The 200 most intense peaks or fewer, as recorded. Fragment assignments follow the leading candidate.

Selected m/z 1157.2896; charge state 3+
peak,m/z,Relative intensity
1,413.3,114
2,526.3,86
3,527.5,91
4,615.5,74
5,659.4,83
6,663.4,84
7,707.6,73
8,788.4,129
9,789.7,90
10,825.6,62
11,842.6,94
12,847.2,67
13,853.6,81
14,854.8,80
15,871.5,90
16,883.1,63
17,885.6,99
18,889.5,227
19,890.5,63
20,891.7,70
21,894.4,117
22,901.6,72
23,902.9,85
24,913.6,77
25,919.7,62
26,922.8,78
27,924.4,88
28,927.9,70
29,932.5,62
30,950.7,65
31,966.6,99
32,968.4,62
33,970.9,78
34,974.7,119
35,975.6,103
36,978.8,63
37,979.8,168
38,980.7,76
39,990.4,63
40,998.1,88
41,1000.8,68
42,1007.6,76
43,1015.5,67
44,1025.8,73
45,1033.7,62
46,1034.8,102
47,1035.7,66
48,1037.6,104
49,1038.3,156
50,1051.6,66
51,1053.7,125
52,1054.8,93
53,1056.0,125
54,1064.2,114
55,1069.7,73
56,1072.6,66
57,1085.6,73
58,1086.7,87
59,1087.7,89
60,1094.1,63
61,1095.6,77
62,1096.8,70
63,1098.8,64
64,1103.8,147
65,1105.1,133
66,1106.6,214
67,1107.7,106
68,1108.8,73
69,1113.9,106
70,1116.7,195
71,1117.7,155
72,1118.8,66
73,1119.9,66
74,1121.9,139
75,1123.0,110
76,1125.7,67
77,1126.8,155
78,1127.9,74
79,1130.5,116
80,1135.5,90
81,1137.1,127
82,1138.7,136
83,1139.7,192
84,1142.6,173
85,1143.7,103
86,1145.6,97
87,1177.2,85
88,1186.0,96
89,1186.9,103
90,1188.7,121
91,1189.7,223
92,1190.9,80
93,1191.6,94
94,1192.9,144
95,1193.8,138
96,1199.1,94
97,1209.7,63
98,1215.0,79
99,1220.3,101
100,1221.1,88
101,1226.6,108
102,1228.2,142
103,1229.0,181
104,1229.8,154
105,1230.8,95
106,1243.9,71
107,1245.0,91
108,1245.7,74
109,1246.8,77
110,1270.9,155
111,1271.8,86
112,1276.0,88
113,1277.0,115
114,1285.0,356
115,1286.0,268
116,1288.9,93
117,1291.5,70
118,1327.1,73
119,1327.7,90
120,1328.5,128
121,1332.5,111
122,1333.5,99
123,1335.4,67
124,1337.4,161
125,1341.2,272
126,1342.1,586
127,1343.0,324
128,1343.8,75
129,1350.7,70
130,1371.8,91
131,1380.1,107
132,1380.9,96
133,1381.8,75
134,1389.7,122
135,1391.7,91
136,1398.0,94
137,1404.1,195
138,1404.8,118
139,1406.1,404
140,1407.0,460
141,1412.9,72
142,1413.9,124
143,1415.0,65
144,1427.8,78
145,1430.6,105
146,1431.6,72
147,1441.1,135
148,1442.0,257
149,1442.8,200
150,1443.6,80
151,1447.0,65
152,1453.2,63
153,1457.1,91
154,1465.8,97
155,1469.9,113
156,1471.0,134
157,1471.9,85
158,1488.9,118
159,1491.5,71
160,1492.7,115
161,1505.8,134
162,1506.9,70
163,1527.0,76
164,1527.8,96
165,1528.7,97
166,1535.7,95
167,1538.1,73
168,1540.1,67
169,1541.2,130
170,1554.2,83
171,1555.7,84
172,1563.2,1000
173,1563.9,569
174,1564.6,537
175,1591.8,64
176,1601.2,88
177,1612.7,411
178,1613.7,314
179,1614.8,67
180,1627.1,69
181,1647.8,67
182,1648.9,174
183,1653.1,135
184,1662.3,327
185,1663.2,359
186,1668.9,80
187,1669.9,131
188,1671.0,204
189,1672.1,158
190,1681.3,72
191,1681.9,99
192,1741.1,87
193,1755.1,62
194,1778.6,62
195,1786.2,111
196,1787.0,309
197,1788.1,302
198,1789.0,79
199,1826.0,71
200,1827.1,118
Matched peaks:
- 659.4: y7
- 788.4: y8
- 901.6: y9
- 1085.6: y11
- 1413.9: y14
- 1064.2: y22++
- 1177.2: y24++
- 663.4: b5
- 889.5: b7
- 1229.0: b23++
- 1285.0: b24++
- 1342.1: b25++
- 1406.1: b26++
- 1442.0: b27++
- 1505.8: b29++
- 1563.2: b30++
- 1612.7: b31++
- 1662.3: b32++
- 871.5: b7-H2O
- 890.5: b7 iso1
Putative peptide: IRETYPELN(+0.98)IIAGNVATAEATRALIEAGADVVK, probability 0.45 or IRETYPELNIIAGN(+0.98)VATAEATRALIEAGADVVK, probability 0.25 or something else, probability 0.30
The peaks do not settle the modification site.
Measured neutral mass: 3468.847 Da

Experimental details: This sample is of Bacillus subtilis subsp. subtilis str. 168 origin. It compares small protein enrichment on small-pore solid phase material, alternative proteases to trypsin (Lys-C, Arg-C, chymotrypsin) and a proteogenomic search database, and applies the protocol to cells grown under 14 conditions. The proteins had been digested by trypsin. The data were collected using CID fragmentation. The fragment scans are low resolution (about ±0.5 m/z).